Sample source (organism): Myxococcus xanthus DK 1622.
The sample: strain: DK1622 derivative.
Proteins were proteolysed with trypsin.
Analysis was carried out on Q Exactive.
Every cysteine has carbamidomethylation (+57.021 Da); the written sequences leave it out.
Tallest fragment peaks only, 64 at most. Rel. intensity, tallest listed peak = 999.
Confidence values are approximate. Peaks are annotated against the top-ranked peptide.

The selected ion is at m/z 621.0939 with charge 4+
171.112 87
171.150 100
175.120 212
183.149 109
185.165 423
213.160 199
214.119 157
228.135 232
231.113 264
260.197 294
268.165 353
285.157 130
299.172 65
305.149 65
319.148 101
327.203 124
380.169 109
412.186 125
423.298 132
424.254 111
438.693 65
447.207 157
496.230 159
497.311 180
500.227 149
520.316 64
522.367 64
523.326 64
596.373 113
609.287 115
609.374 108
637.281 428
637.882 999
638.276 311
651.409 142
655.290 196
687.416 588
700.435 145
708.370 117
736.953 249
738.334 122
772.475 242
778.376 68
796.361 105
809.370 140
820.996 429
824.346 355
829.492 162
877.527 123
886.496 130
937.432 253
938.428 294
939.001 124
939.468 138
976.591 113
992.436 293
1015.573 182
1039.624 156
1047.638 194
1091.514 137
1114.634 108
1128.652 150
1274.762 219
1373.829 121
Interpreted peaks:
| m/z | ion |
|---|---|
| 260.197 | y2 |
| 877.527 | y7 |
| 976.591 | y8 |
| 1047.638 | y9 |
| 609.374 | y11^2+ |
| 1274.762 | y12 |
| 637.882 | y12^2+ |
| 1373.829 | y13 |
| 687.416 | y13^2+ |
| 736.953 | y14^2+ |
| 772.475 | y15^2+ |
| 820.996 | y16^2+ |
| 655.290 | b5 |
| 938.428 | b7 |
| 500.227 | b4-18 |
| 637.281 | b5-18 |
| 638.276 | b5-17 |
| 319.148 | b5-18^2+ |
| 824.346 | b6-17 |
| 412.186 | b6-18^2+ |
| 992.436 | b8-17 |
| 496.230 | b8-18^2+ |
| 1091.514 | b9-17 |
| 171.112 | internal AV |
| 185.165 | internal VL-28 |
| 213.160 | internal VL |
| 214.119 | internal VGG |
| 228.135 | internal GGL |
| 268.165 | internal PAV |
| 299.172 | internal GGLA |
| 327.203 | internal AVVG |
| 380.169 | internal NQH |
| 424.254 | internal PAVVG |
Call: QFNQHWPAVVGGLAVLRNAYLK
ID confidence: 99%
Not ruled out: none found
Elemental formula: C116H177N33O28
Monoisotopic mass: 2480.3441 Da
Precursor error: +1.0 ppm
Intensity explained: 66%
Cleavages seen: 11 of 21
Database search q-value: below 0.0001
Protein match: Uncharacterized protein (MXAN_4413, Q1D439)
Position in protein: 89-110
Taxon: Myxococcus xanthus
Observed mass: 2480.346 Da